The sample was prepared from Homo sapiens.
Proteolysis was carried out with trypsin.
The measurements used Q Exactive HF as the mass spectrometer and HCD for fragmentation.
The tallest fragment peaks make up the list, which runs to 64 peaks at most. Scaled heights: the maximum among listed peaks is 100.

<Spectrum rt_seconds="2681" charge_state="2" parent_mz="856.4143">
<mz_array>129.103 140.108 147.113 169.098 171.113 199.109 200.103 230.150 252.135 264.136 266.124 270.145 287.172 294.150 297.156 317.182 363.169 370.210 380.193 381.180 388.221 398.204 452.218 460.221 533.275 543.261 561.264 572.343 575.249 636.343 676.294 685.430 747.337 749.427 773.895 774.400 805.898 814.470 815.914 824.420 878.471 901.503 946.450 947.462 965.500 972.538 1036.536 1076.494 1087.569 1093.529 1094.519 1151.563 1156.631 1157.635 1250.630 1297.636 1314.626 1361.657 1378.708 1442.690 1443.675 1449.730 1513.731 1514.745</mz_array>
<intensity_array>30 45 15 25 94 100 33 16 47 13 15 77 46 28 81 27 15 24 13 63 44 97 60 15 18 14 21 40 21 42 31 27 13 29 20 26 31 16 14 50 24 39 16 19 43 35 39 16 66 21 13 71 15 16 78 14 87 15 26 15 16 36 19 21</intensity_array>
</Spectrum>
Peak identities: 147.113 y1; 294.150 y2; 381.180 y3; 452.218 y4; 636.343 y5; 749.427 y6; 878.471 y7; 965.500 y8; 1036.536 y9; 1151.563 y10; 1314.626 y11; 1442.690 y12; 1513.731 y13; 805.898 y14++; 199.109 b2; 270.145 b3; 398.204 b4; 561.264 b5; 676.294 b6; 747.337 b7; 1076.494 b10; 129.103 y1-H2O; 230.150 y2-CH4SO; 317.182 y3-CH4SO; 363.169 y3-H2O; 388.221 y4-CH4SO; 572.343 y5-CH4SO; 685.430 y6-CH4SO; 814.470 y7-CH4SO; 901.503 y8-CH4SO; 972.538 y9-CH4SO; 1087.569 y10-CH4SO; 1250.630 y11-CH4SO; 1449.730 y13-CH4SO; 773.895 y14-CH4SO++; 252.135 b3-H2O; 380.193 b4-H2O; 543.261 b5-H2O; 171.113 a2; 370.210 a4; 533.275 a5; 824.420 precursor-CH4SO++; 169.098 internal-PA; 200.103 internal-AQ; 297.156 internal-PAQ; 460.221 internal-PAQY; 575.249 internal-PAQYD; 774.400 y14-CH4SO++ M+1; 1514.745 y13 M+1
Sequences that fit:
1) TPAQYDASELK[Propionyl]ASM[Oxidation]K [fairly confident]
Mods: propionylation on K11 and oxidation on M14
Chemical formula: C73H118N18O27S
Theoretical neutral mass: 1710.8135 Da
Bonds covered: 14 of 14
Observed mass: 1710.814 Da
Residues whose order the peaks leave open: none